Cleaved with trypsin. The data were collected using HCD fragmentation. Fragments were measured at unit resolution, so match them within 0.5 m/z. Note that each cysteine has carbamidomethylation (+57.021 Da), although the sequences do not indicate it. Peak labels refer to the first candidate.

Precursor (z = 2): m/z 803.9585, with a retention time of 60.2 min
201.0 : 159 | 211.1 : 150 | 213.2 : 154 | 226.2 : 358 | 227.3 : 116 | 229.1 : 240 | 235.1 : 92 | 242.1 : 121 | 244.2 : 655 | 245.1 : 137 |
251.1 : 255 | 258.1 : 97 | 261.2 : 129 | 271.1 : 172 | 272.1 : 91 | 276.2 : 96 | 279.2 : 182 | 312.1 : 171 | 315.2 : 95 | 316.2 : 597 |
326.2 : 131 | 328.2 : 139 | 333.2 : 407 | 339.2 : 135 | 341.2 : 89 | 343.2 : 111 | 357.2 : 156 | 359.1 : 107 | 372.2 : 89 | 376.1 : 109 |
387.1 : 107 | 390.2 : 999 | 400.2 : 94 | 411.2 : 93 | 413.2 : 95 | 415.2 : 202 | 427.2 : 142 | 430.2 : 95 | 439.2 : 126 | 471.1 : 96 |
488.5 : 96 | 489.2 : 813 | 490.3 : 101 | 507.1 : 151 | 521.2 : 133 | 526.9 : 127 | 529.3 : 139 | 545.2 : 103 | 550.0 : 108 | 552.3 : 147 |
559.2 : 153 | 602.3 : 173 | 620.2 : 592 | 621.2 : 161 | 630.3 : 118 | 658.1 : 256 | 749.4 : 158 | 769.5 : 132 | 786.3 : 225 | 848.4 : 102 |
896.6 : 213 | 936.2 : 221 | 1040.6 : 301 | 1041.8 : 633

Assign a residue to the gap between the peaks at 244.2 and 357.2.
They sit 113.0 apart, and that matches leucine or isoleucine (L/I) (residue mass 113.1).

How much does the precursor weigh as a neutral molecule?
1605.902 Da = 2 × (m/z − 1.00728).

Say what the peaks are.
226.2 = b2-H2O; 244.2 = b2; 261.2 = y3; 339.2 = b3-H2O; 357.2 = b3; 376.1 = y4; 489.2 = y5; 490.3 = y5 M+1; 602.3 = y6; 1040.6 = y10

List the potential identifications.
ENLPLPDLIIIDGGK (confidence 99%)

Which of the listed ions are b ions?
b2 and b3.

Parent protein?
UvrABC system protein C (uvrC, P14951), residues 442 to 456.

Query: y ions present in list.
y3, y4, y5, y6 and y10.

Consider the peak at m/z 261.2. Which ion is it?
It is y3 at m/z 261.2: the last 3 residues (GGK), charge 1+.